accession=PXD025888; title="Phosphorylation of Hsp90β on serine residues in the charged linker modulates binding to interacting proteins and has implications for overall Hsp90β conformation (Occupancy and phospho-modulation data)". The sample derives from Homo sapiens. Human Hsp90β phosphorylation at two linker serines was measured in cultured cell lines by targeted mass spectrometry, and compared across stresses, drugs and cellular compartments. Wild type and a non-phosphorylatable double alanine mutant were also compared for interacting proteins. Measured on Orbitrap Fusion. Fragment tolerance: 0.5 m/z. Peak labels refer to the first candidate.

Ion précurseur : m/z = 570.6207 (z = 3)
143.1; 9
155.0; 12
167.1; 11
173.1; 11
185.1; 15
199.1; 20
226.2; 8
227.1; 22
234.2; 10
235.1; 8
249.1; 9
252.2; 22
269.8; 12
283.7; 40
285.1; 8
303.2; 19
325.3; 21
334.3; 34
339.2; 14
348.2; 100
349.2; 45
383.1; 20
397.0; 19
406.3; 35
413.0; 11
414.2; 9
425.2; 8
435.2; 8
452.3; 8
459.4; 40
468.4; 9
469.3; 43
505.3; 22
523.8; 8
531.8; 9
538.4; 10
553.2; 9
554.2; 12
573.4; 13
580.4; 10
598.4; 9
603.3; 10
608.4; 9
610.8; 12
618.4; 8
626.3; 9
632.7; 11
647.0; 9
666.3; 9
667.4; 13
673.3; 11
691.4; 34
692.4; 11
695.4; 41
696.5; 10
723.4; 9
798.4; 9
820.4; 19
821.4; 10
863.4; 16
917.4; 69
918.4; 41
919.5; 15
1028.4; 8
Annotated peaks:
155.0	y1
252.2	y2
349.2	y3
406.3	y4
505.3	y5
691.4	y7
820.4	y8
917.4	y9
459.4	y9 2+
523.8	y10 2+
303.2	b2
603.3	b10 2+
234.2	y2-H2O
1028.4	y10-H2O
723.4	y14-H3PO4 2+
285.1	b2-H2O
469.3	b4-H3PO4
283.7	b5-H3PO4 2+
695.4	b6-H3PO4
348.2	b6-H3PO4 2+
554.2	b10-H3PO4 2+
692.4	y7 13C
696.5	b6-H3PO4 13C
821.4	y8 13C
918.4	y9 13C
Putative peptide: R[Label:13C(6)15N(4)]K[Label:13C(6)15N(2)]PS[Phospho]PEPEGEVGPPK[Label:13C(6)15N(2)] 0.99
Modifications: a heavy SILAC label on R1, a heavy SILAC label on K2, phosphorylation on S4 and a heavy SILAC label on K15
Elemental formula: C52[13C]18H115N12[15N]8O26P
Calculated mass: 1708.8396 Da
Precursor mass error: +0.4 ppm
Cleavages seen: 10 of 14
Protein: Interferon regulatory factor 2-binding protein 2 (IRF2BP2, Q7Z5L9)
Protein's organism: Homo sapiens
Residues whose order the peaks leave open: R1-K2, P3-P5, G9-E10